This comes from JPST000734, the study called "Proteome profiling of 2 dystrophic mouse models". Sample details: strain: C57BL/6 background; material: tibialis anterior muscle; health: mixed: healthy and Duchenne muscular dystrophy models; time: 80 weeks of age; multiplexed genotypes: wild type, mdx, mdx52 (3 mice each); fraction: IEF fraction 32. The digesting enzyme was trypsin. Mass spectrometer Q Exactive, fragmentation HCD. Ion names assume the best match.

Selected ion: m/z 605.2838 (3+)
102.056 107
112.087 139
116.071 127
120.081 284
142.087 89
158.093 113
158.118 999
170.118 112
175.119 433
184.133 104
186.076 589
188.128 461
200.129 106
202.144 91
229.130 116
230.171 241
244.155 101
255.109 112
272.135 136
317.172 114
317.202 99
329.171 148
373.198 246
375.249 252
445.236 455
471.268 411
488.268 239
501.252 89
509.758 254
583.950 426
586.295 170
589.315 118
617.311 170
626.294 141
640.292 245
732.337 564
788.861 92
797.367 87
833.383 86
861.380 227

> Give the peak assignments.
175.119 = y1, 317.202 = b1, 488.268 = b3, 617.311 = b4, 732.337 = b5, 861.380 = b6, 640.292 = b9++, 158.093 = y1-NH3, 272.135 = y2-NH3, 471.268 = y4-CH4SO, 586.295 = y5-CH4SO, 589.315 = a4, 833.383 = a6, 583.950 = precursor-CH4SO+++, 102.056 = immonium E, 112.087 = immonium R-NH3, 120.081 = immonium F, 230.171 = cleaved tag

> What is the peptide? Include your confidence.
* (+229.16)-SGNEDEFRDM(+15.99)VNR	0.99

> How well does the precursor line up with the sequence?
Theory gives m/z 605.2827; the error is then +1.8 ppm.

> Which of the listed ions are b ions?
b1, b3, b4, b5, b6 and b9.

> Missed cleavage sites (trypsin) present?
Missed sites: 1, after R8.

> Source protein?
Alpha-amylase 1 (Amy1, P00687), residues 88 to 100.